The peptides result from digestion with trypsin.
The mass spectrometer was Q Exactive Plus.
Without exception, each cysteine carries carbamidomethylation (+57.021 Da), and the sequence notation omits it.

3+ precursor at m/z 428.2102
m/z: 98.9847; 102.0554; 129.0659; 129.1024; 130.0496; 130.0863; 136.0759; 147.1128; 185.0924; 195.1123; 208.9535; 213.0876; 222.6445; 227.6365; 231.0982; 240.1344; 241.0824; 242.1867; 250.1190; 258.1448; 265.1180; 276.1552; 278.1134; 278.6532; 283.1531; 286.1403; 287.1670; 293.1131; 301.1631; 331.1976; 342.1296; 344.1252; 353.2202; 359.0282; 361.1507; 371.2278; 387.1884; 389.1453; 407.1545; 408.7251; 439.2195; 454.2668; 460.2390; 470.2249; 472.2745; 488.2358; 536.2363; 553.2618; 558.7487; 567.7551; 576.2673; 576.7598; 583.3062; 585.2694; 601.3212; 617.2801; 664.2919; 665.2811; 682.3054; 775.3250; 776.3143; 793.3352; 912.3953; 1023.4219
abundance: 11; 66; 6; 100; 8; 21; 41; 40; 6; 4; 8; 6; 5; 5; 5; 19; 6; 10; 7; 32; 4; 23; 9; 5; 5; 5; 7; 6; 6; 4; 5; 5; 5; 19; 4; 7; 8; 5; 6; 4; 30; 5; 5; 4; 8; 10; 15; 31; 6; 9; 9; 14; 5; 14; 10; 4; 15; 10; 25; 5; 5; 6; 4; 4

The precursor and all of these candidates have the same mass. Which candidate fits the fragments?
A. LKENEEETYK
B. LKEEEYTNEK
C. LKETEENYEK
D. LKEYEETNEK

The answer is C, LKETEENYEK. Matched b and y fragment ions: 5 for A, 6 for B, 12 for C and 6 for D.

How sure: 0.99
Annotation: y1 147.1128, y2 276.1552, y3 439.2195, y4 553.2618, y5 682.3054, y7 912.3953, y9^2+ 585.2694, b2 242.1867, b3 371.2278, b4 472.2745, b5 601.3212, b5^2+ 301.1631, y1-H2O 129.1024, y1-NH3 130.0863, y2-H2O 258.1448, y4-NH3 536.2363, y5-H2O 664.2919, y5-NH3 665.2811, y6-H2O 793.3352, y8-H2O 1023.4219, y9-H2O^2+ 576.2673, y9-NH3^2+ 576.7598, b3-H2O 353.2202, b4-H2O 454.2668, b4-H2O^2+ 227.6365, b5-H2O 583.3062, internal ET-H2O 213.0876, internal ET 231.0982, internal NY-CO 250.1190, internal YE-CO 265.1180, internal NY 278.1134, internal YE 293.1131, internal ENY-H2O 389.1453, internal ENY 407.1545, internal KETE 488.2358, Imm-E 102.0554, Imm-Y 136.0759